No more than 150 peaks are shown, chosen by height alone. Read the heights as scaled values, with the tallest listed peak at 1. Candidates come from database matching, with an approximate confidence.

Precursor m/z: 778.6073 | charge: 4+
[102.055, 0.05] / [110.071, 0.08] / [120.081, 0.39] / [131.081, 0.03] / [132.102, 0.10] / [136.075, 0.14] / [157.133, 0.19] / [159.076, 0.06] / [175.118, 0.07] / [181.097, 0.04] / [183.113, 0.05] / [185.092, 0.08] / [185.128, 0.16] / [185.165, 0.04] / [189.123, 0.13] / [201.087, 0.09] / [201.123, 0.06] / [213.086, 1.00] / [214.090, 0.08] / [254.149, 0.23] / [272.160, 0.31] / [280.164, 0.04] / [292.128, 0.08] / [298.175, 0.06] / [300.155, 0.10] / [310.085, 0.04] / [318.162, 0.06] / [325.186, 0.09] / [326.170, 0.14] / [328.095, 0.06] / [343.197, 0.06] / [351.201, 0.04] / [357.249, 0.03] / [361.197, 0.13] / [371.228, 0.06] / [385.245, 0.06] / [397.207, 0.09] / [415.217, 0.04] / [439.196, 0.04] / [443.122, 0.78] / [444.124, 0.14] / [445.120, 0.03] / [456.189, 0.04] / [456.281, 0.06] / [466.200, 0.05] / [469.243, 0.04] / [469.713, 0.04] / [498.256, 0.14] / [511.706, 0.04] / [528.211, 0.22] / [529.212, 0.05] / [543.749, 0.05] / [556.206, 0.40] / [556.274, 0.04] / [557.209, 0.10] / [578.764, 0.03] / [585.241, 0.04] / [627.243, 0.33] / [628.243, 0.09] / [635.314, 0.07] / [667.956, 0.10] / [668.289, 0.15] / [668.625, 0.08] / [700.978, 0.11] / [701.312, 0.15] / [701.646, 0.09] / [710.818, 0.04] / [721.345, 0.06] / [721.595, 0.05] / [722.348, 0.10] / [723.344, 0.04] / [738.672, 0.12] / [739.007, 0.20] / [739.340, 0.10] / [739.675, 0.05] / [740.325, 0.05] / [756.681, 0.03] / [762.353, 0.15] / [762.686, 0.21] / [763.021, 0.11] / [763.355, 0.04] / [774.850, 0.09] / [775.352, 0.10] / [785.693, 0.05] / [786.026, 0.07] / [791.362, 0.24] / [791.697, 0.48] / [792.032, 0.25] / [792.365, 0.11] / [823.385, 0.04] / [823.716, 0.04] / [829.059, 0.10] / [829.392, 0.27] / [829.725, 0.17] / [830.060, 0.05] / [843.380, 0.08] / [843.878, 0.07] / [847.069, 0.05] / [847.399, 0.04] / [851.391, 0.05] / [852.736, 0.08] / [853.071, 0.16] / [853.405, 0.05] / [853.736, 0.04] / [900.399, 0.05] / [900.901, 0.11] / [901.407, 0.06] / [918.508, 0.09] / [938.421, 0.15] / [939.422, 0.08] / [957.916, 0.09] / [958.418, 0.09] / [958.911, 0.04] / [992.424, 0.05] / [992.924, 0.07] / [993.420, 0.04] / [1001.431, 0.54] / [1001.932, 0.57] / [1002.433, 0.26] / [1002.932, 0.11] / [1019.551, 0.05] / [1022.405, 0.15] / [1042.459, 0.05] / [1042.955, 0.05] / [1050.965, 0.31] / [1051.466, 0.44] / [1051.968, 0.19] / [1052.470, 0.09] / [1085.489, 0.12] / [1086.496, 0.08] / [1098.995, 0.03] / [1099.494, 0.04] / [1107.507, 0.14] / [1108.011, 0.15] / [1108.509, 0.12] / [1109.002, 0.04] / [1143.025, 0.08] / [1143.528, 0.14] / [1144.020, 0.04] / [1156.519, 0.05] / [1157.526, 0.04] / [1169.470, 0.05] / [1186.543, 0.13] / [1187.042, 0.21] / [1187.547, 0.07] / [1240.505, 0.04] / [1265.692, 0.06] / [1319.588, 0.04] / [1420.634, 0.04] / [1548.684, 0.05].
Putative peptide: C[Pyro-carbamidomethyl]SPDLALSALVSDNHGATYAFSESHHWR, likely, 70%
Peak assignments: 102.06 -> E immonium, 110.07 -> H immonium, 120.08 -> F immonium, 131.08 -> internal SA-CO, 136.08 -> Y immonium, 157.13 -> internal LA-CO, 159.08 -> internal SA, 175.12 -> y1, 183.11 -> internal LS-H2O, 185.09 -> internal SP, 185.13 -> internal LA, 201.12 -> internal LS, 213.09 -> internal PD, 214.09 -> internal PD M+1, 254.15 -> internal ALS-H2O, 272.16 -> internal ALS, 300.16 -> internal DLA, 310.09 -> b3-H2O, 318.16 -> y4²⁺, 326.17 -> internal PDL, 328.10 -> b3, 343.20 -> internal ALSA, 361.20 -> y2, 371.23 -> internal SALV, 385.25 -> internal LALS, 397.21 -> internal PDLA, 415.22 -> internal LVSD, 443.12 -> b4, 444.12 -> b4 M+1, 469.71 -> y7²⁺, 498.26 -> y3, 528.21 -> a5, 529.21 -> a5 M+1, 556.21 -> b5, 557.21 -> b5 M+1, 578.76 -> y9²⁺, 627.24 -> b6, 628.24 -> b6 M+1, 635.31 -> y4, 667.96 -> y17³⁺, 668.29 -> y17³⁺ M+1, 668.63 -> y17³⁺ M+2, 700.98 -> y18³⁺, 701.31 -> y18³⁺ M+1, 701.65 -> y18³⁺ M+2, 710.82 -> y11²⁺, 722.35 -> y5, 738.67 -> y19³⁺, 739.01 -> y19³⁺ M+1, 739.34 -> y19³⁺ M+2, 739.68 -> y19³⁺ M+3, 740.33 -> b7, 762.35 -> y20³⁺, 762.69 -> y20³⁺ M+1, 763.02 -> y20³⁺ M+2, 763.36 -> y20³⁺ M+3, 774.85 -> y13²⁺, 775.35 -> y13²⁺ M+1, 791.36 -> y21³⁺, 791.70 -> y21³⁺ M+1, 792.03 -> y21³⁺ M+2, 792.37 -> y21³⁺ M+3, 829.06 -> y22³⁺, 829.39 -> y22³⁺ M+1, 829.73 -> y22³⁺ M+2, 830.06 -> y22³⁺ M+3, 843.38 -> y14²⁺, 843.88 -> y14²⁺ M+1, 851.39 -> y6, 852.74 -> y23³⁺, 853.07 -> y23³⁺ M+1, 853.41 -> y23³⁺ M+2, 853.74 -> y23³⁺ M+3, 900.40 -> y15²⁺, 900.90 -> y15²⁺ M+1, 901.41 -> y15²⁺ M+2, 938.42 -> y7, 939.42 -> y7 M+1, 957.92 -> y16²⁺, 958.42 -> y16²⁺ M+1, 958.91 -> y16²⁺ M+2, 992.42 -> y17-H2O²⁺, 992.92 -> y17-NH3²⁺, 993.42 -> y17-NH3²⁺ M+1, 1001.43 -> y17²⁺, 1001.93 -> y17²⁺ M+1, 1002.43 -> y17²⁺ M+2, 1002.93 -> y17²⁺ M+3, 1042.46 -> y18-NH3²⁺, 1042.96 -> y18-NH3²⁺ M+1, 1050.97 -> y18²⁺, 1051.47 -> y18²⁺ M+1, 1051.97 -> y18²⁺ M+2, 1052.47 -> y18²⁺ M+3, 1085.49 -> y8, 1086.50 -> y8 M+1, 1099.00 -> y19-NH3²⁺, 1099.49 -> y19-NH3²⁺ M+1, 1107.51 -> y19²⁺, 1108.01 -> y19²⁺ M+1, 1108.51 -> y19²⁺ M+2, 1109.00 -> y19²⁺ M+3, 1143.03 -> y20²⁺, 1143.53 -> y20²⁺ M+1, 1144.02 -> y20²⁺ M+2, 1156.52 -> y9, 1157.53 -> y9 M+1, 1186.54 -> y21²⁺, 1187.04 -> y21²⁺ M+1, 1187.55 -> y21²⁺ M+2, 1319.59 -> y10, 1420.63 -> y11, 1548.68 -> y13

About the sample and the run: The biological source of the sample is Equus caballus. The sample: material: pregnant mare serum gonadotropin product; product: company D. Protein digestion was performed with trypsin. Run on Q Exactive.